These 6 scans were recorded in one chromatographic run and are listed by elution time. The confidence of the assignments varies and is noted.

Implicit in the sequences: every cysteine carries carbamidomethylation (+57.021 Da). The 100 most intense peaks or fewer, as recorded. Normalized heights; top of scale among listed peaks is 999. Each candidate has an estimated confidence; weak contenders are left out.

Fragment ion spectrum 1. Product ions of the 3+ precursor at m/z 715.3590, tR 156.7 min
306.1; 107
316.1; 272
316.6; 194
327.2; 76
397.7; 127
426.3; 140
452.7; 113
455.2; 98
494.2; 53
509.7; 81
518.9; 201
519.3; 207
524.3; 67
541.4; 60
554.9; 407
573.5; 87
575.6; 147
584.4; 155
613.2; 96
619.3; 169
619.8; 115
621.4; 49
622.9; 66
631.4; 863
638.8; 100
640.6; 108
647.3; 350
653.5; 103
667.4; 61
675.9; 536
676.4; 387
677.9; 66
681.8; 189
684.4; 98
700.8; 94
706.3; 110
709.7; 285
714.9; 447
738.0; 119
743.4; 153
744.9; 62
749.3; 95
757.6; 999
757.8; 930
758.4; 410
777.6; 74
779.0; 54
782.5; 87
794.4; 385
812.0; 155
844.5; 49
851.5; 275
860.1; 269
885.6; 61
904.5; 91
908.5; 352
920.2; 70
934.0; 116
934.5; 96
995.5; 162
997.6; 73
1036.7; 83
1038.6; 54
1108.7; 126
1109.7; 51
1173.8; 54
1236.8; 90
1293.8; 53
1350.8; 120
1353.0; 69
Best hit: N[+0.9840]YFVEKNVIQGGYPLDMR
Assignment confidence: 50%
Other candidates: NYFVEKN[+0.9840]VIQGGYPLDMR (40%)
Neutral mass: 2143.055 Da
Fragment matches (top candidate): 757.6 is b13^2; 631.4 is y5; 675.9 is b12^2; 554.9 is b9^2; 794.4 is y6; 908.5 is y8; 647.3 is b11^2; 709.7 is prec-H2O^3; 851.5 is y7; 860.1 is y15^2; 518.9 is y9^2; 681.8 is y12^2; 619.3 is b10^2; 995.5 is b8; 575.6 is y10^2; 426.3 is b3; 397.7 is y6^2; 1108.7 is b9; 1350.8 is b12; 934.0 is y16^2; 306.1 is y2; 1236.8 is b10; 782.5 is b6; 1036.7 is y9; 920.2 is b16^2; 622.9 is y16^3; 1293.8 is b11; 1109.7 is b9 13C

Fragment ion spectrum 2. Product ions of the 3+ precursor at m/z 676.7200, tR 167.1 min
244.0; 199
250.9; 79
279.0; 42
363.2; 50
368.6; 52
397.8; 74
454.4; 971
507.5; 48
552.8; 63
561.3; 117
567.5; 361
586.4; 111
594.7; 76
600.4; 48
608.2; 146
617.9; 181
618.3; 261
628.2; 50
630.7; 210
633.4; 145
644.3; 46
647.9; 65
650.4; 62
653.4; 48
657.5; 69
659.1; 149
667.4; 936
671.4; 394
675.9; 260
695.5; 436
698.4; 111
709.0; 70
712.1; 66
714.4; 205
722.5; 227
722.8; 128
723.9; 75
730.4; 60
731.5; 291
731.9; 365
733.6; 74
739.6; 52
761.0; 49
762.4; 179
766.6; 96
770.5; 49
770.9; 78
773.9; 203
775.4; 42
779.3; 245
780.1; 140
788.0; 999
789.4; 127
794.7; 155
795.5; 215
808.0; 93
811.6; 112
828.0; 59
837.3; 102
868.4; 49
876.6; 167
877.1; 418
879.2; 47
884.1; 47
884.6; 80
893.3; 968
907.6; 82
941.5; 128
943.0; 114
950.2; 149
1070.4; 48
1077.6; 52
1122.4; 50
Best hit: YNKDDSIN[+0.9840]GILVQLPLPK
Assignment confidence: 60%
Other candidates: YN[+0.9840]KDDSINGILVQLPLPK (30%)
Neutral mass: 2027.138 Da
Fragment matches (top candidate): 788.0 is b14^2; 454.4 is y4; 893.3 is b16^2; 667.4 is b12^2; 695.5 is y6; 567.5 is y5; 731.5 is b13^2; 722.5 is b13-H2O^2; 617.9 is b11^2; 794.7 is y7; 941.5 is b17^2; 561.3 is b10^2; 907.6 is y8; 397.8 is y7^2; 653.4 is y12^2; 884.1 is b16-H2O^2

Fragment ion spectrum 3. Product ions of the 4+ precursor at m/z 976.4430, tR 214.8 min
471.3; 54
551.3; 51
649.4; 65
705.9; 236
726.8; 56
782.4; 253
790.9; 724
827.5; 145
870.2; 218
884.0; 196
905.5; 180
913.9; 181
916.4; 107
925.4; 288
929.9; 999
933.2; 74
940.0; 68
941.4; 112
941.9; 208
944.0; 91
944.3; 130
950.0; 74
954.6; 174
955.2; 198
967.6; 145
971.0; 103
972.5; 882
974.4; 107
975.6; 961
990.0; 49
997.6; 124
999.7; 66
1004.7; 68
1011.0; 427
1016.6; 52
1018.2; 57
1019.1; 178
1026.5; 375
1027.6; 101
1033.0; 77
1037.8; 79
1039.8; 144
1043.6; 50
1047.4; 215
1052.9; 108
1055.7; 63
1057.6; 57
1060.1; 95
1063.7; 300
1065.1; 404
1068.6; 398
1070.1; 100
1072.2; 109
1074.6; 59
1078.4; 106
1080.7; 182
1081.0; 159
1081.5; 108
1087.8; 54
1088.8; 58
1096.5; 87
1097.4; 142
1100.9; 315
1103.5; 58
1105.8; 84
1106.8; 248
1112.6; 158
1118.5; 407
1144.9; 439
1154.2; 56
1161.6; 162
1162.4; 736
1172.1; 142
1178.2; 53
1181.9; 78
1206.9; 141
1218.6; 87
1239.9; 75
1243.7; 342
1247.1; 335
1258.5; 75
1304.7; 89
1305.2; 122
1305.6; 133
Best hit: MGPGQLQDSMIHDGLWDIVNDFHMGISN[+0.9840]ELCSER
Assignment confidence: 40%
Other candidates: MGPGQLQDSMIHDGLWDIVN[+0.9840]DFHMGISNELCSER (30%); MGPGQLQDSMIHDGLWDIVNDFHMGISNELCSER with an M+1 precursor (20%)
Neutral mass: 3901.743 Da
Fragment matches (top candidate): 1162.4 is y19^2 or b21^2; 790.9 is b15^2 or y13^2; 1144.9 is y29^3; 1118.5 is b30^3; 1026.5 is y26^3; 1243.7 is b33^3; 1247.1 is y21^2; 705.9 is b13^2; 870.2 is y22^3 or b23^3; 1047.4 is b19^2; 955.2 is y16^2; 884.0 is b16^2; 1080.7 is b29^3; 905.5 is y15^2; 827.5 is b8; 1206.9 is y31^3; 941.4 is b17^2; 1218.6 is y20^2; 471.3 is b5; 551.3 is y4

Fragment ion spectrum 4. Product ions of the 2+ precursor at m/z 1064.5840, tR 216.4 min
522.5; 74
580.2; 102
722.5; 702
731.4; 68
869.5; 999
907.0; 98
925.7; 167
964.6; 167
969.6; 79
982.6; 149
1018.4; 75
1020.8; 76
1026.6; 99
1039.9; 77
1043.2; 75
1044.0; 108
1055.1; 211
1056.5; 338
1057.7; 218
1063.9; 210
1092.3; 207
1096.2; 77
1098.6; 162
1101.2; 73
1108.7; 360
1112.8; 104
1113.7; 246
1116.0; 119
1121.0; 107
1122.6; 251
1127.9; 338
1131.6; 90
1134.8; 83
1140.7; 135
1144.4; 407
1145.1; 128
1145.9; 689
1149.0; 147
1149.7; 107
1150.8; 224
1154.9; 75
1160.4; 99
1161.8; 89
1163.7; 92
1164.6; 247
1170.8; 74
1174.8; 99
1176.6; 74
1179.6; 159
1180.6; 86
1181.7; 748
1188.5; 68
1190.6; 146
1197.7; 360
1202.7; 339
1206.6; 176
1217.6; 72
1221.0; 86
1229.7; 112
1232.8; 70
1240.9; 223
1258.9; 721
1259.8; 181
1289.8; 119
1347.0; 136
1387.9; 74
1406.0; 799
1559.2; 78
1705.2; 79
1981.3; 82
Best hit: TIALGIVIGSGYLFPTTFEK with an M+1 precursor
Assignment confidence: 99%
Mods: none; Molecular formula: C102H159N21O28; Theoretical neutral mass: 2126.1663 Da; Matched intensity: 42%; Neutral mass: 2127.153 Da (M+1 peak)
Fragment matches: 869.5 is y7; 1406.0 is b14; 1258.9 is b13; 722.5 is y6; 1145.9 is b12; 1202.7 is y10; 1240.9 is b13-H2O; 1055.1 is prec-H2O^2; 1259.8 is b13 13C; 964.6 is y8-H2O or b11-H2O; 925.7 is b10; 982.6 is y8; 1347.0 is y12; 1289.8 is y11; 1981.3 is b19; 1705.2 is b17; 1387.9 is b14-H2O

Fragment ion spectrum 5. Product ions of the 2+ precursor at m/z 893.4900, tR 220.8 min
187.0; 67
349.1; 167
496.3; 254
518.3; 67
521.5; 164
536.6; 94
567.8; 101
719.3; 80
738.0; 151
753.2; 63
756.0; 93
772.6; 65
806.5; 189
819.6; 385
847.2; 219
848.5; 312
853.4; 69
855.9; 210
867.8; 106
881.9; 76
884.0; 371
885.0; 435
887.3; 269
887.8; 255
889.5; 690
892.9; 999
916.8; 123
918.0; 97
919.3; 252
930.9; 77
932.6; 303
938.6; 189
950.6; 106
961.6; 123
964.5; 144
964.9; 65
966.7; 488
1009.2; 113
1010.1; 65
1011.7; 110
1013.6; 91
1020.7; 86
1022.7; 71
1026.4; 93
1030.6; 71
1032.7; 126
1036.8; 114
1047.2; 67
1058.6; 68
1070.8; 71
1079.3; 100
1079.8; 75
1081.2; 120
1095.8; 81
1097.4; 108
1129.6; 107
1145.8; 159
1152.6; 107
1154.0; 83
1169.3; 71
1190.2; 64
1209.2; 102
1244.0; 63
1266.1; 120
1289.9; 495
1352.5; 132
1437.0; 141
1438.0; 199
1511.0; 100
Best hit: NAYFPLFIPVSFLEK with an M+1 precursor
Assignment confidence: 50%
Neutral mass: 1784.965 Da (M+1 peak)
Fragment matches: 1289.9 is y11; 966.7 is b8; 885.0 is prec-NH3^2; 819.6 is y7; 884.0 is prec-H2O^2; 932.6 is y8; 496.3 is b4; 938.6 is a8; 349.1 is b3; 1437.0 is y12; 1079.8 is y9; 853.4 is b7

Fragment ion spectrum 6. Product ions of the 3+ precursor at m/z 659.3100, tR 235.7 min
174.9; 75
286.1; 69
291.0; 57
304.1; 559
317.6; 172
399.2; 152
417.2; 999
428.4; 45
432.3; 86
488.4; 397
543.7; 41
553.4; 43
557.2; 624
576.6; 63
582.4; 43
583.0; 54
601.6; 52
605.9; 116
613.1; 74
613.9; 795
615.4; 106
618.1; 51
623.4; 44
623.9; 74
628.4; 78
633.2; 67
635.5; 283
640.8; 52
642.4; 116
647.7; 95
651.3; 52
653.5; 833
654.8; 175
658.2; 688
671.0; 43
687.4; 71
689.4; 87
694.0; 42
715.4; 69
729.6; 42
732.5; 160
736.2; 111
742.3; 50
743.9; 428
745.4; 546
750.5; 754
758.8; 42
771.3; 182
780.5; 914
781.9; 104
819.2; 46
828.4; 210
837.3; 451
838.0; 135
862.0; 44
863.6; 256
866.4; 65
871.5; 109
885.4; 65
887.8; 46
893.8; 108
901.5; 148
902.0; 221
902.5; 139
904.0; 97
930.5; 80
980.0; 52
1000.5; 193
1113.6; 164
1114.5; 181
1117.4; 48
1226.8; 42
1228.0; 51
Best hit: MN[+0.9840]FNSFEEILDFAIER
Assignment confidence: 70%
Other candidates: MNFN[+0.9840]SFEEILDFAIER (25%)
Neutral mass: 1974.908 Da
Fragment matches (top candidate): 417.2 is y3; 780.5 is b13^2; 653.5 is prec-H2O^3; 613.9 is b10^2; 750.5 is y6; 557.2 is b9^2; 304.1 is y2; 837.3 is b14^2; 488.4 is y4; 635.5 is y5; 863.6 is y7; 1000.5 is b8; 1113.6 is b9; 732.5 is y6-H2O; 901.5 is b15^2; 871.5 is b7; 432.3 is y7^2; 618.1 is y10^2; 742.3 is b6; 553.4 is y9^2; 1226.8 is b10

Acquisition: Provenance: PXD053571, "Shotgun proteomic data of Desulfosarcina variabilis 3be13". The sample comes from Desulfosarcina variabilis str. Montpellier. Desulfosarcina variabilis 3be13, a sulfate-reducing bacterium, was grown on different organic substrates and analysed by shotgun proteomics. The design compares protein abundance across substrate adaptation conditions with biological replicates. Peptides were produced with trypsin as the protease. Instrument of acquisition: Bruker Daltonics amaZon series. Expect fragment mass errors of up to 0.5 m/z.